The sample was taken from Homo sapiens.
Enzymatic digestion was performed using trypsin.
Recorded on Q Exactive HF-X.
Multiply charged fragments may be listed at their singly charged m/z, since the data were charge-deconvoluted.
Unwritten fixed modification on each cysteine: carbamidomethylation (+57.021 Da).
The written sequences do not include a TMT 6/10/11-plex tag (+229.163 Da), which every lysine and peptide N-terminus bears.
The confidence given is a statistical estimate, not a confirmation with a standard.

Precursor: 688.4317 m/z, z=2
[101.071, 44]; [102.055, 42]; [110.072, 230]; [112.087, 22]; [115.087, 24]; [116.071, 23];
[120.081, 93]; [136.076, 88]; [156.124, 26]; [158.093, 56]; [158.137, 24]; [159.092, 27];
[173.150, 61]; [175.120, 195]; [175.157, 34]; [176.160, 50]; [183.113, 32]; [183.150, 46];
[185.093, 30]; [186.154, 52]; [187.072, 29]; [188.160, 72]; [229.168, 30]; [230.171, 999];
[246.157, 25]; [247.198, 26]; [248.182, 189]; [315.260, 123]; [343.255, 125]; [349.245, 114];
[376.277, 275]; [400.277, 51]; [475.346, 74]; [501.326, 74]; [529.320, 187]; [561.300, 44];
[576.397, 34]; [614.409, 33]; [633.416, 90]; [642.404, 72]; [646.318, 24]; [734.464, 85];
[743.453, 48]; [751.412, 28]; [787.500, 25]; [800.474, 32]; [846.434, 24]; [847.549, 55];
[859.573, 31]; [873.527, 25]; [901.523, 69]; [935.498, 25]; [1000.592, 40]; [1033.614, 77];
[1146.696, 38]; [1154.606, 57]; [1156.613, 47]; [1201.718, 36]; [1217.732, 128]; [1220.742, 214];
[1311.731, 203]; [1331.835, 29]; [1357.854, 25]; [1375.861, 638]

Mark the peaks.
376.28	y1
475.35	y2
576.40	y3
633.42	y4
734.46	y5
847.55	y6
1033.61	y8
343.26	b1
400.28	b2
529.32	b3
642.40	b4
743.45	b5
800.47	b6
901.52	b7
1000.59	b8
315.26	a1
501.33	a3
614.41	a4
873.53	a7
1375.86	p
102.06	E immonium
230.17	intact tag

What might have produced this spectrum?
LGELTGTVK
Confidence: confident, 99%

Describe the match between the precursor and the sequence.
The error is 0.0 ppm relative to the theoretical m/z of 688.4317.

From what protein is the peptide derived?
Mitochondrial import inner membrane translocase subunit TIM44 (TIMM44, O43615), residues 122 to 130.